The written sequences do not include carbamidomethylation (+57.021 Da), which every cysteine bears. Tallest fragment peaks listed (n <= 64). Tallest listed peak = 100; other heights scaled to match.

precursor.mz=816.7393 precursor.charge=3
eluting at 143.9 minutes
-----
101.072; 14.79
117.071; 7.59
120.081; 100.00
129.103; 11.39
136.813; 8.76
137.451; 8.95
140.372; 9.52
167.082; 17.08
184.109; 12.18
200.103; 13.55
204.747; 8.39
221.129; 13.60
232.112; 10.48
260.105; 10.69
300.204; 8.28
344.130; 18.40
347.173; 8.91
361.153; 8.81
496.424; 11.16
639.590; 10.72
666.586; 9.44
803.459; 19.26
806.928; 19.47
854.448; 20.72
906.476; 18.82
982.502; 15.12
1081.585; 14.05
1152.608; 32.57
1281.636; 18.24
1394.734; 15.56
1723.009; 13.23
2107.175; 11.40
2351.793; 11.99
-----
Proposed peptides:
#1 QMTFEAQAFLEAVQFFRQEK (confidence 0.99)
Mods: none; Formula: C112H166N28O32S; Share of listed intensity explained: 64%; Bond coverage: 10 of 19; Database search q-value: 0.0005; Taxon: Homo sapiens; Order not shown by the fragments: Q1-M2, F4-E5, A6-Q7, A8-F9, F15-K20
Fragment ions:
- 120.081: imm. F
- 1152.608: y9
- 854.448: y6
- 806.928: y13(2+)
- 906.476: y15(2+)
- 344.130: b3-17
- 1281.636: y10
- 1394.734: y11
- 982.502: y7
- 101.072: a1
- 1081.585: y8
- 200.103: int. AQ
- 129.103: y1-18
- 260.105: b2
- 232.112: a2
- 361.153: b3

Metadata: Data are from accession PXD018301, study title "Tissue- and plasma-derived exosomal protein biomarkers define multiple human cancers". Organisms in this study: Homo sapiens and Mus musculus. Conditions of this sample: material: exosomes from cell culture supernatant; extract: sequential ultracentrifugation, tryptic digest. The proteins had been digested by trypsin. Fragmentation by HCD.